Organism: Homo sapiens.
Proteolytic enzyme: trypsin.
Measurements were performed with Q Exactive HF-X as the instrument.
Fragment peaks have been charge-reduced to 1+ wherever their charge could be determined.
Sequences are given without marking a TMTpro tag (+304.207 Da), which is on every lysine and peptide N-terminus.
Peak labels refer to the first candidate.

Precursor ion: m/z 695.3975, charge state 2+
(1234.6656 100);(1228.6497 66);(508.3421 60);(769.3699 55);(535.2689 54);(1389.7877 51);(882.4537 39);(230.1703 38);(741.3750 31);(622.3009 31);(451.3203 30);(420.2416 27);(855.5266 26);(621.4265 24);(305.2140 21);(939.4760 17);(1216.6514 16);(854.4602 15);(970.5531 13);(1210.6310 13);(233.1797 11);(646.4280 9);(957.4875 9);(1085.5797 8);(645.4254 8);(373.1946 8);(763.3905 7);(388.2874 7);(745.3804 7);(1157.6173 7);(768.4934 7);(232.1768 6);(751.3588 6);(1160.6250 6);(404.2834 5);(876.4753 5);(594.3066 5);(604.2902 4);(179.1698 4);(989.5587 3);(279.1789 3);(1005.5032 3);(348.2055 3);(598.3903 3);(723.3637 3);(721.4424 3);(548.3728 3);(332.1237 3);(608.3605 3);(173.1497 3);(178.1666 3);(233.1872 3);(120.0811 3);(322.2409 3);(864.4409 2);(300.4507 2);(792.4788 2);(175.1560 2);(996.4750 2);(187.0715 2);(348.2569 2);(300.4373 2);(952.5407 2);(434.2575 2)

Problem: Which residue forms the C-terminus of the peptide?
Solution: That is lysine (K).

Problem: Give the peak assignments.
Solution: 451.3203 y1 | 508.3421 y2 | 621.4265 y3 | 768.4934 y4 | 855.5266 y5 | 970.5531 y6 | 420.2416 b1 | 535.2689 b2 | 622.3009 b3 | 769.3699 b4 | 882.4537 b5 | 939.4760 b6 | 952.5407 y6-H2O | 604.2902 b3-H2O | 751.3588 b4-H2O | 864.4409 b5-H2O | 594.3066 a3 | 741.3750 a4 | 854.4602 a5 | 1389.7877 prec | 120.0811 immonium F | 305.2140 cleaved tag

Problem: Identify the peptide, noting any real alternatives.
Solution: {"DDSFLGK": 0.99}

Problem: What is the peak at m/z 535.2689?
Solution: At m/z 535.2689 the ion is b2, which denotes the first 2 residues (DD), charge 1+.

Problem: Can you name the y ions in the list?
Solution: y1, y2, y3, y4, y5 and y6.

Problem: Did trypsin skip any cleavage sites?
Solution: None present.

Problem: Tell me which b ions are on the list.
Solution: b1, b2, b3, b4, b5 and b6.